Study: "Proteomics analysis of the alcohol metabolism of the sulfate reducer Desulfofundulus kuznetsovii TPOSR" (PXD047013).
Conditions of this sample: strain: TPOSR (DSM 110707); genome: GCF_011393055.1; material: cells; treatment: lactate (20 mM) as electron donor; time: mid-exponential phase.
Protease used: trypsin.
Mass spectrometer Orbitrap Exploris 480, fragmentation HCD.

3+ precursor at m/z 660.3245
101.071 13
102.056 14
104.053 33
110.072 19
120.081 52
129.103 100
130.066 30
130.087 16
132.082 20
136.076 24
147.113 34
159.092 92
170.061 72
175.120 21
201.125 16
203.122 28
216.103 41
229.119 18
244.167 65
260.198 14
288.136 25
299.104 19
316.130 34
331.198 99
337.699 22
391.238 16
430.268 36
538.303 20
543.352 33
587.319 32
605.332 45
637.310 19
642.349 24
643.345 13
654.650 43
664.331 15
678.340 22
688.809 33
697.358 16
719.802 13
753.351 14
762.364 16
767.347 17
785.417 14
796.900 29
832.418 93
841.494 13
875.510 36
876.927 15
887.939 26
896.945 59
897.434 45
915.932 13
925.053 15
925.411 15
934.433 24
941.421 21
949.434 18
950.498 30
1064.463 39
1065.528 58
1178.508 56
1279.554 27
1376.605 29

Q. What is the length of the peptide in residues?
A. 17 residues.

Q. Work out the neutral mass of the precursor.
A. Using (m/z − 1.00728) × 3, the mass is 1977.952 Da.

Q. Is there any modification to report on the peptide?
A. The answer is yes: deamidation on N9.

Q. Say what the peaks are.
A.
147.113: y1 +K
260.198: y2 +L
391.238: y3 +M
538.303: y4 +F
950.498: y8
1065.528: y9 +N(deam)
697.358: y12++ +AEK
796.900: y14++ +AQ
832.418: y15++ +A
896.945: y16++ +E
316.130: b2 +WE
129.103: y1-H2O
130.087: y1-NH3
887.939: y16-H2O++
288.136: a2
654.650: p-NH3+++
101.071: imm(Q)
102.056: imm(E)
104.053: imm(M)
110.072: imm(H)
120.081: imm(F)
159.092: imm(W)

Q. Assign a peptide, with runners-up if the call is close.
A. WEAAQAEKN(deam)GFAHFMLK (near certain)

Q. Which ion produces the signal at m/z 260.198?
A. The peak at m/z 260.198 belongs to y2, i.e. the last 2 residues (LK), charge 1+.